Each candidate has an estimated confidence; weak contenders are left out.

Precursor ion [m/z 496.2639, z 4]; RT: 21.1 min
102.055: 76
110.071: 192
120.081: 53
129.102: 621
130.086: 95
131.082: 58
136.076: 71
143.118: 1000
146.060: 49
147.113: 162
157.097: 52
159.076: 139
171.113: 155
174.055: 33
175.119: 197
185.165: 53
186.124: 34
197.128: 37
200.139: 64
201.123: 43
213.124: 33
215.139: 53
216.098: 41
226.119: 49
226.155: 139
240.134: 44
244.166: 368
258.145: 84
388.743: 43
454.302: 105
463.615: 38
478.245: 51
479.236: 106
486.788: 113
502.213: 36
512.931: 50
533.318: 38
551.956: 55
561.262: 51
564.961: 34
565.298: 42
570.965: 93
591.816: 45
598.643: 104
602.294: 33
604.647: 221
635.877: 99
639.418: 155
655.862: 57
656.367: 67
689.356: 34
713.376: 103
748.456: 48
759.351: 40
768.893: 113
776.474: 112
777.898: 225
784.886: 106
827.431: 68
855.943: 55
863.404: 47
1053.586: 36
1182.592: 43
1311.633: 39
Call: GITGVEDKESW[Trp->Kynurenin]HGKPLPK
Conf.: good, 85%
Not ruled out: anything else - speculative, 15%
Modifications: oxidation to kynurenine on W11
Calculated monoisotopic mass: 1981.0269 Da
Matched intensity: 73%
Backbone bonds with an ion: 13 of 17
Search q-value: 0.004
Source protein: Transketolase (TKT, P29401)
Organism: Homo sapiens
Observed mass: 1981.026 Da
Order not fixed by the main ion series: G1-I2, S10-W11, G13-K14, P15-L16
Identified fragments: 147.113 y1, 244.166 y2, 454.302 y4, 639.418 y6, 776.474 y7, 388.743 y7^2, 1053.586 y9, 591.816 y10^2, 655.862 y11^2, 713.376 y12^2, 777.898 y13^2, 827.431 y14^2, 551.956 y14^3, 855.943 y15^2, 570.965 y15^3, 604.647 y16^3, 171.113 b2, 129.102 y1-H2O, 130.086 y1-NH3, 226.155 y2-H2O, 768.893 y13-H2O^2, 143.118 a2, 131.082 int. TG-CO, 157.097 int. GV, 159.076 int. TG, 186.124 int. GK, 197.128 int. IT-H2O, 215.139 int. IT, 240.134 int. KE-H2O, 258.145 int. KE, 502.213 int. EDKE, 102.055 immonium E, 110.071 immonium H, 656.367 y11^2 iso1

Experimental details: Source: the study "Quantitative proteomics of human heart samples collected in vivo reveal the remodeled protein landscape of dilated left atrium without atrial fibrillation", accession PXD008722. The specimen is from Homo sapiens. Sample details: material: right atrium biopsy; clinical group: mitral valve regurgitation; fraction: 9. The digestion used trypsin. Which instrument and fragmentation? Q Exactive and HCD.